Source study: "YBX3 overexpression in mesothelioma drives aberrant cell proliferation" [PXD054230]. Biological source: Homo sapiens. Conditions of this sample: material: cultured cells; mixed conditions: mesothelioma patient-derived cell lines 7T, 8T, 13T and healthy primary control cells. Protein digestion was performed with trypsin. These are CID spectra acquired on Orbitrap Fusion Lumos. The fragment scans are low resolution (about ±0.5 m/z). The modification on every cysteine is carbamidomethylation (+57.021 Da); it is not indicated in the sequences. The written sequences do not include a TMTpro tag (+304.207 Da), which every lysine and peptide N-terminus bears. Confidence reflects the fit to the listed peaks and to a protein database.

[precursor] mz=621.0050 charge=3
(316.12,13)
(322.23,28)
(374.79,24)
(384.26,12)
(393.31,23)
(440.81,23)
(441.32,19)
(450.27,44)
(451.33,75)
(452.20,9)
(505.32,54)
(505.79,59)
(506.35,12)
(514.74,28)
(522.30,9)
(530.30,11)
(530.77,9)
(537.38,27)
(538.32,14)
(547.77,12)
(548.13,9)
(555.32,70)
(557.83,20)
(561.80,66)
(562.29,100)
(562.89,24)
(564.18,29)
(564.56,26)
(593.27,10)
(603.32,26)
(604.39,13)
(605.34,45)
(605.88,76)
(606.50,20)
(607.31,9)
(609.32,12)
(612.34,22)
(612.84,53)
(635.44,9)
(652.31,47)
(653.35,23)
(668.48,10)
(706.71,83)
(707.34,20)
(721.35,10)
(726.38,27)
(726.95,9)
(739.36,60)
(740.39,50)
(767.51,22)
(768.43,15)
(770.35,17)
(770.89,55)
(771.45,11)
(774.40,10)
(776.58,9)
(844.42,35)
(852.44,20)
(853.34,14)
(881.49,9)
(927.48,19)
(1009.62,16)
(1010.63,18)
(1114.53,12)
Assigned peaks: y2 +FR = 322.23 | y3 +A = 393.31 | y4 +G = 450.27 | y5 +S = 537.38 | y6 +D = 652.31 | y7 +S = 739.36 | y8 +L = 852.44 | y10++ +LE = 547.77 | b2 +YS = 555.32 | b3 +L = 668.48 | b4 +V = 767.51 | b6 +LE = 1009.62 | b7++ +L = 562.29 | b8++ +S = 605.34 | b10++ +DS = 706.71 | b12++ +GA = 770.89 | b13++ +F = 844.42 | y6 isotope = 653.35 | y8 isotope = 853.34
Leading candidate: YSLVLELSDSGAFR - 99%
Modified residues: only the fixed ones; Molecular formula: C78[13C]7H134N18[15N]2O26; Mass error: -1.2 ppm; Explained intensity: 42%; Bonds covered: 11 of 13; From protein: Adipocyte plasma membrane-associated protein (APMAP, Q9HDC9); Stretches of unproven order: Y1-S2, L5-E6